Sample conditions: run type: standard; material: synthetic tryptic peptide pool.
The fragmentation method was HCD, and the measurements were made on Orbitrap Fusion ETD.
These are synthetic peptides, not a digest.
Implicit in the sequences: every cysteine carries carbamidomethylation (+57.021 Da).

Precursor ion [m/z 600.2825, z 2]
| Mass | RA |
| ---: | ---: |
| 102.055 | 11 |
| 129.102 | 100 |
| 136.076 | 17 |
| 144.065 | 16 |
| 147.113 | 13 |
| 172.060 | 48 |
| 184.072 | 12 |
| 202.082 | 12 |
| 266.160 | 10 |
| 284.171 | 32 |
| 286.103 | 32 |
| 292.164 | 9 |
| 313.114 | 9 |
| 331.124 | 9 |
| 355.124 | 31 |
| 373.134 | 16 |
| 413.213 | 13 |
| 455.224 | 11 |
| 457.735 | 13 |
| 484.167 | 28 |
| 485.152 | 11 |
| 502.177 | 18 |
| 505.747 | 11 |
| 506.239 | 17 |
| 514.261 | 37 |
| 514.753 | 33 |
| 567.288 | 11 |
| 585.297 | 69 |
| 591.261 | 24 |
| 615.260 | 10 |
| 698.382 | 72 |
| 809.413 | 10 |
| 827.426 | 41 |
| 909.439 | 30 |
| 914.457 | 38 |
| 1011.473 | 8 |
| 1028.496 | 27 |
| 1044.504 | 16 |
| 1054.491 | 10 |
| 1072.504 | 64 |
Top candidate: [Acetyl]-ENSELATEHK, fairly high, 90%
PTMs: acetylation on the N-terminus | Theoretical neutral mass: 1198.5466 Da | Error: +3.2 ppm | Intensity explained: 82% | Cleavages seen: 9 of 9 | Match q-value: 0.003
Fragment assignments:
147.113  y1 +K
284.171  y2 +H
413.213  y3 +E
514.261  y4 +T
585.297  y5 +A
698.382  y6 +L
827.426  y7 +E
914.457  y8 +S
457.735  y8++
1028.496  y9 +N
514.753  y9++
172.060  b1 +[Acetyl]-E
286.103  b2 +N
373.134  b3 +S
502.177  b4 +E
615.260  b5 +L
129.102  y1-H2O
266.160  y2-H2O
567.288  y5-H2O
809.413  y7-H2O
1011.473  y9-NH3
505.747  y9-H2O++
506.239  y9-NH3++
355.124  b3-H2O
484.167  b4-H2O
485.152  b4-NH3
144.065  a1
184.072  int(NS-H2O)
202.082  int(NS)
313.114  int(NSE-H2O)
331.124  int(NSE)
102.055  imm E